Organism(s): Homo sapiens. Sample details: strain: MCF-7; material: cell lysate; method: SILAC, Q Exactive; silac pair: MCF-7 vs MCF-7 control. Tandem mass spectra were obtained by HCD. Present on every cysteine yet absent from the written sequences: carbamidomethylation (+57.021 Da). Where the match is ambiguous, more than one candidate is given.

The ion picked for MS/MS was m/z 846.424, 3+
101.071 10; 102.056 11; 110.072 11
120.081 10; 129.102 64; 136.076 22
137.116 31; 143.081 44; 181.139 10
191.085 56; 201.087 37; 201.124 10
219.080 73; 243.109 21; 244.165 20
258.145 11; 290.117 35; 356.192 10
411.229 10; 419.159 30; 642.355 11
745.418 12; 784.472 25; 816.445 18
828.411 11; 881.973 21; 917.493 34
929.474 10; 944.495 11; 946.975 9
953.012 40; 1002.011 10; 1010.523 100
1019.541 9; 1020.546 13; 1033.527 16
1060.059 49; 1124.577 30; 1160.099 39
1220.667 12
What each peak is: 244.17 = y2, 784.47 = y7, 745.42 = y13++, 816.45 = y15++, 881.97 = y16++, 917.49 = y17++, 953.01 = y18++, 1010.52 = y19++, 1060.06 = y20++, 1124.58 = y21++, 1160.10 = y22++, 219.08 = b2, 290.12 = b3, 419.16 = b4, 129.10 = y1-H2O, 944.50 = y18-NH3++, 1002.01 = y19-NH3++, 191.09 = a2, 143.08 = int. AA, 201.09 = int. AE, 201.12 = int. SI, 102.06 = immonium E, 110.07 = immonium H
Assignment: SMAEVDAAMAARPHSIDGRVVEPK [fairly high, 90%]
Molecular formula: C106H177N33O35S2
Taxon: Homo sapiens
Order not fixed by the main ion series: S1-M2, R12-D17, G18-E22, P23-K24